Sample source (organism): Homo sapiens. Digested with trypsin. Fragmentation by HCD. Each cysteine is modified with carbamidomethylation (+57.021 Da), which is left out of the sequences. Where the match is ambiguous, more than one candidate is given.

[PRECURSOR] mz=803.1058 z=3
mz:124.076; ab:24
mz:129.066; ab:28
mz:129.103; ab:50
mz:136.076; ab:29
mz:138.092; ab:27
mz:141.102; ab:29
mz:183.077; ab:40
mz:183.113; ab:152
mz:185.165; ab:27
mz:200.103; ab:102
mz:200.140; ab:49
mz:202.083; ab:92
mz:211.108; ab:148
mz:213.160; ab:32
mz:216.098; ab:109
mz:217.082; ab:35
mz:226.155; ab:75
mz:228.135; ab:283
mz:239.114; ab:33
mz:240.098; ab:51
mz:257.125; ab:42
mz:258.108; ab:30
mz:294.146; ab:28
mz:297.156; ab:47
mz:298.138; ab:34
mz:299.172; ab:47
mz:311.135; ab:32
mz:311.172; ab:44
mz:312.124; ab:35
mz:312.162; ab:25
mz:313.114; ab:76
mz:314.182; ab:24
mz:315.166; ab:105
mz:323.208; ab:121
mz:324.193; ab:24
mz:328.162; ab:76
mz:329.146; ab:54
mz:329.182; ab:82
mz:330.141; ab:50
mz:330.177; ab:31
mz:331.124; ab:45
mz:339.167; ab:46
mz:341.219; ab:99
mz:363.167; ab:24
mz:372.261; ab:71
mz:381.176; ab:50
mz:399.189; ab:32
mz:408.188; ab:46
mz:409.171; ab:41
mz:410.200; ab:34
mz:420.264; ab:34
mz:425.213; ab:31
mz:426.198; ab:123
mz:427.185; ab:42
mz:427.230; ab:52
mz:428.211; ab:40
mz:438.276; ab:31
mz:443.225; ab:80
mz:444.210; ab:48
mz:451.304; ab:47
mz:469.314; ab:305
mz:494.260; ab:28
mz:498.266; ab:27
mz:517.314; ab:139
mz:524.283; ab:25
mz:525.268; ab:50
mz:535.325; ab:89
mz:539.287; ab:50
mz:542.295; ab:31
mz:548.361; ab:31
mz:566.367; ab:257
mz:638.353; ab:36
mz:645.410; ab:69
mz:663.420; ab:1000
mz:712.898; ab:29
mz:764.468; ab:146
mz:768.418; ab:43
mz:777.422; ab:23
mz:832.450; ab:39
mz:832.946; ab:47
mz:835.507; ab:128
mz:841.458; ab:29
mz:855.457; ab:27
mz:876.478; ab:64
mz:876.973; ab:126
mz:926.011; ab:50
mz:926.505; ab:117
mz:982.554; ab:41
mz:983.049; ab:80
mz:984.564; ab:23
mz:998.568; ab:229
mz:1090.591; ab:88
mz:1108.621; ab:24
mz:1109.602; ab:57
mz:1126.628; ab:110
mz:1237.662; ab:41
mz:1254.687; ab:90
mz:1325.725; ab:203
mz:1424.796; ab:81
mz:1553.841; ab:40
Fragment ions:
372.261,y3
469.314,y4
566.367,y5
663.420,y6
764.468,y7
835.507,y8
998.568,y9
1126.628,y10
1254.687,y11
1325.725,y12
1424.796,y13
712.898,y13^2
1553.841,y14
777.422,y14^2
841.458,y15^2
876.973,y16^2
926.505,y17^2
983.049,y18^2
1090.591,y20^2
228.135,b2
315.166,b3
443.225,b4
129.103,y1-18
451.304,y4-18
1108.621,y10-18
1109.602,y10-17
1237.662,y11-17
768.418,y14-18^2
832.450,y15-18^2
211.108,b2-17
297.156,b3-18
298.138,b3-17
425.213,b4-18
426.198,b4-17
539.287,b5-17
638.353,b6-17
200.140,a2
185.165,internal LV-28
200.103,internal AQ
202.083,internal NS
213.160,internal LV
216.098,internal SQ
226.155,internal PK
257.125,internal QQ
258.108,internal QQ[Deamidated]
299.172,internal VAQ
311.172,internal SQL-18
323.208,internal PPK
328.162,internal AQQ
329.146,internal AQQ[Deamidated]
329.182,internal SQL
330.141,internal NSQ
341.219,internal QLV
363.167,internal QYA
420.264,internal PPPK
427.230,internal VAQQ
517.314,internal PPPPK
136.076,imm(Y)
832.946,y15-18^2 iso1
Leading candidate: INSQLVAQQ[Deamidated]VAQQYATPPPPKK
Posterior probability: 0.65
Alternatives: INSQ[Deamidated]LVAQQVAQQYATPPPPKK (confidence 0.15); INSQLVAQ[Deamidated]QVAQQYATPPPPKK (confidence 0.15)
Same sequence; the site is what is uncertain.
Organism: Homo sapiens